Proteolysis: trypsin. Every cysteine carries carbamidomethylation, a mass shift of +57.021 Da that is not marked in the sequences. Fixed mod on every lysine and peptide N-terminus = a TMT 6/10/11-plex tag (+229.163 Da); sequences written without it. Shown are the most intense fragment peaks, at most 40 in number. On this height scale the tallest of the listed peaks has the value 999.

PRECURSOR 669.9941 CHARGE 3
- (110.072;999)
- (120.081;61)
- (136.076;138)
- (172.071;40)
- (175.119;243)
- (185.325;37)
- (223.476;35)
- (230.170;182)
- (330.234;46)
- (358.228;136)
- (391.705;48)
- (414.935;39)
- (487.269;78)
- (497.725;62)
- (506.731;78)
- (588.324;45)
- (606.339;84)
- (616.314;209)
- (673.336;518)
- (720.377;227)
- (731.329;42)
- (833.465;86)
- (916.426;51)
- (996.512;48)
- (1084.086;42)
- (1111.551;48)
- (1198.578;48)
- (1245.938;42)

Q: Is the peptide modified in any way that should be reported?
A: No reportable modification.

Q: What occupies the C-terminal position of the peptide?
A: R, that is, arginine.

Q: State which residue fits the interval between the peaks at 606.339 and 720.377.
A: Observed 114.038, residue mass 114.043, matched to asparagine (N).

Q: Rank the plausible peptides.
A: QEEGHSDYINGNFIR
Assignment confidence: firm, 99%
Not ruled out: none close

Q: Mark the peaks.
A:
| m/z | ion |
|---|---|
| 110.072 | imm H |
| 120.081 | imm F |
| 136.076 | imm Y |
| 172.071 | int(NG) |
| 175.119 | y1 |
| 230.170 | whole tag |
| 330.234 | a1 |
| 358.228 | b1 |
| 487.269 | b2 |
| 497.725 | b7-H2O++ |
| 506.731 | b7++ |
| 588.324 | a3 |
| 606.339 | y5 |
| 616.314 | b3 |
| 673.336 | b4 |
| 720.377 | y6 |
| 833.465 | y7 |
| 1111.551 | y9 |
| 1198.578 | y10 |

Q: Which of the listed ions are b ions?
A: b1, b2, b3, b4 and b7.

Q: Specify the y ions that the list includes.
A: y1, y5, y6, y7, y9 and y10.

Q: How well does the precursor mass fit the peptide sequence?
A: Since the calculated m/z is 669.9956, the error works out to -2.2 ppm.

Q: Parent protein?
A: Tyrosine-protein phosphatase non-receptor type 18 (PTPN18, Q99952), residues 79 to 93.